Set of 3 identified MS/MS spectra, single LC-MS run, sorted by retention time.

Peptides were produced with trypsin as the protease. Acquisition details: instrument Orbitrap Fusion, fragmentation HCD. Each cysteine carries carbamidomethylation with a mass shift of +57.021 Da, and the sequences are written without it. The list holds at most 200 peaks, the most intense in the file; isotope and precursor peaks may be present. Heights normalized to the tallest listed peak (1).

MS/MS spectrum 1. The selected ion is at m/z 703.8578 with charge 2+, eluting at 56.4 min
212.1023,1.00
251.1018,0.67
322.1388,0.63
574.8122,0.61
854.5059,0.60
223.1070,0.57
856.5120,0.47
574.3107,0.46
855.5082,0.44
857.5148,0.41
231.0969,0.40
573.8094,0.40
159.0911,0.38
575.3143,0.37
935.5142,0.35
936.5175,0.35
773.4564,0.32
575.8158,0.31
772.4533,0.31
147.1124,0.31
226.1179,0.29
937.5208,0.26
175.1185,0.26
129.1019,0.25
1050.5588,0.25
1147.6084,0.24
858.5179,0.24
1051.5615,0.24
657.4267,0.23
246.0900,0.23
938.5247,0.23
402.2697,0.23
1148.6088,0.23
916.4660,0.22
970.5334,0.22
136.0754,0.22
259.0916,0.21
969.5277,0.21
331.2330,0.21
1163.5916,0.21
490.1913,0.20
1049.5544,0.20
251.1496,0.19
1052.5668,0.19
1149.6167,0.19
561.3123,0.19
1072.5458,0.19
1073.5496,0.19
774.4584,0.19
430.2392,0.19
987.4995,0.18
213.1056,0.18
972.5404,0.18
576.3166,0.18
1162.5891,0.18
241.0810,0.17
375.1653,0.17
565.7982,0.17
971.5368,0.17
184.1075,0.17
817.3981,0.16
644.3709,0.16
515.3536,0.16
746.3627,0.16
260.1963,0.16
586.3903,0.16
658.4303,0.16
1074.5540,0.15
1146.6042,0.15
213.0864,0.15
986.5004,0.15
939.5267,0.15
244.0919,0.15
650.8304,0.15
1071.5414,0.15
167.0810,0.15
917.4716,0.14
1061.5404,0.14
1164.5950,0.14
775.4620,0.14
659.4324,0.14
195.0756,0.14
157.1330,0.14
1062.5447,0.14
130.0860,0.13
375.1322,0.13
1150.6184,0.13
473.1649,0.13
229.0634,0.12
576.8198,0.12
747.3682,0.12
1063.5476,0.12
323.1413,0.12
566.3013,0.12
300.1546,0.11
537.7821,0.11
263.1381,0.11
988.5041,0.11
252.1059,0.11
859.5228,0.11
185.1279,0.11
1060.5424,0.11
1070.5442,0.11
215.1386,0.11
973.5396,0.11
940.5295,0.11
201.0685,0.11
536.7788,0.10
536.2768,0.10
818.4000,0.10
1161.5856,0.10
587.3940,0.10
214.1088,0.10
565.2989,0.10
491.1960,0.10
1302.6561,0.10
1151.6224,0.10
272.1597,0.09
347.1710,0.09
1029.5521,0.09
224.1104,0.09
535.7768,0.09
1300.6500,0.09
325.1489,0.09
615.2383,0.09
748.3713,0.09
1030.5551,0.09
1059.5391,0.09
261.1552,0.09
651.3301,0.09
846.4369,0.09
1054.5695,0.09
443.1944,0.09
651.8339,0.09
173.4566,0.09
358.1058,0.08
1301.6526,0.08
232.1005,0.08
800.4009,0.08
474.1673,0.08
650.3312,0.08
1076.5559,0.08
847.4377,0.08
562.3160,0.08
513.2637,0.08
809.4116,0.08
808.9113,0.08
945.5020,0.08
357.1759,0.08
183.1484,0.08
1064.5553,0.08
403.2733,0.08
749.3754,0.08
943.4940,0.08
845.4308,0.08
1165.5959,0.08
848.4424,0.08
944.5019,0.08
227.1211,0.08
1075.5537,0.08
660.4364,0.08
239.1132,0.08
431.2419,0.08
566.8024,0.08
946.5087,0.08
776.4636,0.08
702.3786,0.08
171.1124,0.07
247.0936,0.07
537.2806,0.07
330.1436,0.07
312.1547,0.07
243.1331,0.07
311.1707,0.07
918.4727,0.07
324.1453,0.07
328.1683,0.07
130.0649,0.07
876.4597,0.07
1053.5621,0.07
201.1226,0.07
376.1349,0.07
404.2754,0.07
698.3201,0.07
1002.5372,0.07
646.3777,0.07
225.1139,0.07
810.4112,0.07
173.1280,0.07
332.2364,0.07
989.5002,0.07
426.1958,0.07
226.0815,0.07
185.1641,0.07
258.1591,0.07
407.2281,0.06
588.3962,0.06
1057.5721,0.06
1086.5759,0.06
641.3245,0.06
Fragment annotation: 129.1019 y1-H2O, 130.0860 y1-NH3, 136.0754 imm. Y, 147.1124 y1, 231.0969 a2, 232.1005 a2 M+1, 241.0810 b2-H2O, 259.0916 b2, 260.1963 y2, 331.2330 y3, 332.2364 y3 M+1, 375.1653 internal PNY, 402.2697 y4, 403.2733 y4 M+1, 490.1913 internal PNYD, 491.1960 internal PNYD M+1, 515.3536 y5, 565.2989 y11-NH3^2, 565.7982 y11-NH3^2 M+1, 566.3013 y11-NH3^2 M+2, 566.8024 y11-NH3^2 M+3, 573.8094 y11^2, 574.3107 y11^2 M+1, 574.8122 y11^2 M+2, 575.3143 y11^2 M+3, 586.3903 y6, 587.3940 y6 M+1, 588.3962 y6 M+2, 615.2383 b5-H2O, 657.4267 y7, 658.4303 y7 M+1, 659.4324 y7 M+2, 660.4364 y7 M+3, 772.4533 y8, 773.4564 y8 M+1, 774.4584 y8 M+2, 775.4620 y8 M+3, 935.5142 y9, 936.5175 y9 M+1, 937.5208 y9 M+2, 938.5247 y9 M+3, 1049.5544 y10, 1050.5588 y10 M+1, 1051.5615 y10 M+2, 1052.5668 y10 M+3, 1146.6042 y11, 1147.6084 y11 M+1, 1148.6088 y11 M+2, 1149.6167 y11 M+3
Assignment: EEPNYDAALAALK with an M+2 precursor
Confidence: 0.99
Bonds covered: 11 of 12; Observed mass: 1405.701 Da (M+2 peak)

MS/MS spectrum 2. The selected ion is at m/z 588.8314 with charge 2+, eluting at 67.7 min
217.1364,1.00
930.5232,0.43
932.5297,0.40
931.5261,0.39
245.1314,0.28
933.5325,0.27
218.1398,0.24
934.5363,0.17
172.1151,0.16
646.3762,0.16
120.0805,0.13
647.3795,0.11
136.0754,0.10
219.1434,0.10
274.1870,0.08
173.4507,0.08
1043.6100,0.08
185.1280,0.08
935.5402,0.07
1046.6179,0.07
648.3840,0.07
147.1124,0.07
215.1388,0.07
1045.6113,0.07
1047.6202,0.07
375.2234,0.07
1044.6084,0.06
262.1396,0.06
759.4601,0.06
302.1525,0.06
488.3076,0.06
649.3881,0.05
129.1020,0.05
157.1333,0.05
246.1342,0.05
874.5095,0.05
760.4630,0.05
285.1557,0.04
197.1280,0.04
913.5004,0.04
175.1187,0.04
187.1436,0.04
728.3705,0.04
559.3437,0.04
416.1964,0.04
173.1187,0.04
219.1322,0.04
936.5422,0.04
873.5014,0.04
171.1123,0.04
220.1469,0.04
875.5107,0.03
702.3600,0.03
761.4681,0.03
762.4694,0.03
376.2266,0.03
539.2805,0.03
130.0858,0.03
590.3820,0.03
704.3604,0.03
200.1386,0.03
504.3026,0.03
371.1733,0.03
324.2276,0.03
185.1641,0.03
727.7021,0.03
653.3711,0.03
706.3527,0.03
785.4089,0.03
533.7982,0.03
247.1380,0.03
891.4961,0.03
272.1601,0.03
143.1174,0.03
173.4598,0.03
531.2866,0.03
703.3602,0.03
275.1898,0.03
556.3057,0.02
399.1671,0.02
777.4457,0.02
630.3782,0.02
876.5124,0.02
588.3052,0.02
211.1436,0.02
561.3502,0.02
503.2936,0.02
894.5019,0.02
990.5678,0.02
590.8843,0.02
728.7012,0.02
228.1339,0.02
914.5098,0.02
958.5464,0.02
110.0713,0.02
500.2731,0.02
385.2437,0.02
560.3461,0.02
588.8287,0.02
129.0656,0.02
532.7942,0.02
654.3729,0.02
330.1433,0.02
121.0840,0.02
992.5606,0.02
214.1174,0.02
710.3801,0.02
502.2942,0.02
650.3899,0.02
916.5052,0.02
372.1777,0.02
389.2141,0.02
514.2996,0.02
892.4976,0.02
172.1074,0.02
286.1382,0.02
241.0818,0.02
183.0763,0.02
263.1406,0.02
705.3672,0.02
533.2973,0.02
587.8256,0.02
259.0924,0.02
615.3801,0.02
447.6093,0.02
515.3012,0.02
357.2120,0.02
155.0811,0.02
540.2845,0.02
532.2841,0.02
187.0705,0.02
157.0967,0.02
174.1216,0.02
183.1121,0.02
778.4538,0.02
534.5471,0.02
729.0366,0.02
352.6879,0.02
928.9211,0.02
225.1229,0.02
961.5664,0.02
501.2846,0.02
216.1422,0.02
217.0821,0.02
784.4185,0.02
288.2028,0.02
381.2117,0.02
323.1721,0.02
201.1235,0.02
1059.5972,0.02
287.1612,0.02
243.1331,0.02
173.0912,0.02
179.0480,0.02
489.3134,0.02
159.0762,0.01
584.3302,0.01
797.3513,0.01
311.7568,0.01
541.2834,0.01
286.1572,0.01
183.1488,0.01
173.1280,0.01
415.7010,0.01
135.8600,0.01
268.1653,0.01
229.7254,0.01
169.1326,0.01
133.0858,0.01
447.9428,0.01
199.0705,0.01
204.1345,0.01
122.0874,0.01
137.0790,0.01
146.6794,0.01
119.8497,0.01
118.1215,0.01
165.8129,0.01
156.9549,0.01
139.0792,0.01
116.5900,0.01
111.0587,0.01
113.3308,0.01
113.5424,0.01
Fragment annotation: 129.1020 y1-H2O, 130.0858 y1-NH3, 143.1174 internal LG-CO, 147.1124 y1, 157.1333 internal AL-CO, 159.0762 internal SA, 171.1123 internal LG, 173.1280 internal LS-CO, 183.1121 internal LS-H2O, 185.1280 internal AL, 200.1386 internal NL-CO, 201.1235 internal LS, 217.1364 a2, 218.1398 a2 M+1, 228.1339 internal NL, 245.1314 b2, 246.1342 b2 M+1, 262.1396 y2, 263.1406 y2 M+1, 272.1601 internal LSA, 285.1557 internal LGN, 286.1572 internal LGN M+1, 302.1525 b3, 357.2120 y3-H2O, 375.2234 y3, 376.2266 y3 M+1, 385.2437 internal LSAL, 399.1671 b4-NH3, 416.1964 b4, 488.3076 y4, 489.3134 y4 M+1, 559.3437 y5, 560.3461 y5 M+1, 561.3502 y5 M+2, 587.8256 prec^2, 646.3762 y6, 647.3795 y6 M+1, 648.3840 y6 M+2, 649.3881 y6 M+3, 759.4601 y7, 760.4630 y7 M+1, 761.4681 y7 M+2, 762.4694 y7 M+3, 873.5014 y8, 874.5095 y8 M+1, 875.5107 y8 M+2, 876.5124 y8 M+3, 930.5232 y9, 931.5261 y9 M+1, 932.5297 y9 M+2, 933.5325 y9 M+3, 1043.6100 y10, 1044.6084 y10 M+1, 1045.6113 y10 M+2, 1046.6179 y10 M+3
Assignment: MLGNLSALLDK with an M+2 precursor
Confidence: 0.99
Bonds covered: 10 of 10; Observed mass: 1175.648 Da (M+2 peak)

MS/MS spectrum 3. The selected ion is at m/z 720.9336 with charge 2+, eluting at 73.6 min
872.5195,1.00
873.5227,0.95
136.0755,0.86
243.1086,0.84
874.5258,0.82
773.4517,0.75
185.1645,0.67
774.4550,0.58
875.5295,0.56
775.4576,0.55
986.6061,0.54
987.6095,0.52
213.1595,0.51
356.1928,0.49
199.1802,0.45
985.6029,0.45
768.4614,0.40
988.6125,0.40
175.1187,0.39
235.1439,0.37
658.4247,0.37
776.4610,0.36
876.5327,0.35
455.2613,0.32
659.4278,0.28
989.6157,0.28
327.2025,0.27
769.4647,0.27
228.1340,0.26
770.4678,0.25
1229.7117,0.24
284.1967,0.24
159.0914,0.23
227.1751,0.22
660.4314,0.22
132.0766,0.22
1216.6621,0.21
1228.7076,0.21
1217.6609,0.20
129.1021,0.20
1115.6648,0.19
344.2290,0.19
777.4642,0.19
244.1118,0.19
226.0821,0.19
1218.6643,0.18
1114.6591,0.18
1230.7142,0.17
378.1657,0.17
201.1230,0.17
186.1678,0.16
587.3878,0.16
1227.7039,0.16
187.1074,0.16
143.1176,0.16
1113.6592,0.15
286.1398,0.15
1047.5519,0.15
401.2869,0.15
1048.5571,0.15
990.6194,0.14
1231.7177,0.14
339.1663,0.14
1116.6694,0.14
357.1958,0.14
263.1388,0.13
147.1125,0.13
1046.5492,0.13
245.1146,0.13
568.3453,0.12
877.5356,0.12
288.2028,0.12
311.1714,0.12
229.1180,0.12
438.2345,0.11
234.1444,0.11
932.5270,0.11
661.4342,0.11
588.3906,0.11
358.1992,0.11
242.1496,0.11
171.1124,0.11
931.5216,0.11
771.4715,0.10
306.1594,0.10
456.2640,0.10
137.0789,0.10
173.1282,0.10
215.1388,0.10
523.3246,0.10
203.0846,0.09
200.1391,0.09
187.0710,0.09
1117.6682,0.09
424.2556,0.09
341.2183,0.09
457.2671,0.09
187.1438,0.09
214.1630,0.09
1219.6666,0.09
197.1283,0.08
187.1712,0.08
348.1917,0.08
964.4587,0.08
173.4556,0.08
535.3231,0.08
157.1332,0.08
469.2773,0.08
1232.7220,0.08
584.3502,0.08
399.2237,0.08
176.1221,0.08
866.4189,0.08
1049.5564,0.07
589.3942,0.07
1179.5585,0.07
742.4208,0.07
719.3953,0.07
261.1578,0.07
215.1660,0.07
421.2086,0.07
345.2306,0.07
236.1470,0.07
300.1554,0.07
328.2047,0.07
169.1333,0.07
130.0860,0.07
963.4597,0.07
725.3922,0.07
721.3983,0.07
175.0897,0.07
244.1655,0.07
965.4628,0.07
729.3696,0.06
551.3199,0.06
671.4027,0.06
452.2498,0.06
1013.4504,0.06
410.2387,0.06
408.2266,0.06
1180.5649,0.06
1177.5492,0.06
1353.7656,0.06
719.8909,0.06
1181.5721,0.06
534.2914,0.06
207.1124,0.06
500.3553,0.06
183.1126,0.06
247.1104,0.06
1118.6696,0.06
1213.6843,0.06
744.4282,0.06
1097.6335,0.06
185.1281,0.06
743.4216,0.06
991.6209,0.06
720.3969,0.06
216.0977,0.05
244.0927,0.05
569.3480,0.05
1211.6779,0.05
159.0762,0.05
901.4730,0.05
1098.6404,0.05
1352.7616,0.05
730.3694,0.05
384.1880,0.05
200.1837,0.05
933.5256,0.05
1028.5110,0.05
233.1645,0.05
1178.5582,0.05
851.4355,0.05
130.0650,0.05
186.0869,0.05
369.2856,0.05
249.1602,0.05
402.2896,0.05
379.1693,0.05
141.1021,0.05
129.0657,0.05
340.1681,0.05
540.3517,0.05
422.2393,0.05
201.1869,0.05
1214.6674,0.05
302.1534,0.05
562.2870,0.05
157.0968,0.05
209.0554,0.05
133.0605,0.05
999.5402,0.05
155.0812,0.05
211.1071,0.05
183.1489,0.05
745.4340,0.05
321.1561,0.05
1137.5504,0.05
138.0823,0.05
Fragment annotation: 175.1187 y1, 176.1221 y1 M+1, 185.1645 a2, 186.1678 a2 M+1, 213.1595 b2, 214.1630 b2 M+1, 286.1398 internal VDA, 288.2028 y2, 327.2025 b3, 328.2047 b3 M+1, 341.2183 internal QLV, 356.1928 internal LNQ, 357.1958 internal LNQ M+1, 399.2237 internal LVDA, 401.2869 y3, 402.2896 y3 M+1, 438.2345 b4-NH3, 455.2613 b4, 456.2640 b4 M+1, 469.2773 internal LNQL, 500.3553 y4, 540.3517 a5, 551.3199 b5-NH3, 568.3453 b5, 569.3480 b5 M+1, 587.3878 y5, 588.3906 y5 M+1, 589.3942 y5 M+2, 658.4247 y6, 659.4278 y6 M+1, 660.4314 y6 M+2, 661.4342 y6 M+3, 773.4517 y7, 774.4550 y7 M+1, 775.4576 y7 M+2, 776.4610 y7 M+3, 872.5195 y8, 873.5227 y8 M+1, 874.5258 y8 M+2, 875.5295 y8 M+3, 985.6029 y9, 986.6061 y9 M+1, 987.6095 y9 M+2, 988.6125 y9 M+3, 1113.6592 y10, 1114.6591 y10 M+1, 1115.6648 y10 M+2, 1116.6694 y10 M+3, 1227.7039 y11, 1228.7076 y11 M+1, 1229.7117 y11 M+2, 1230.7142 y11 M+3
Assignment: VLNQLVDASVLLR with an M+1 precursor
Confidence: 0.99
Bonds covered: 11 of 12; Observed mass: 1439.853 Da (M+1 peak)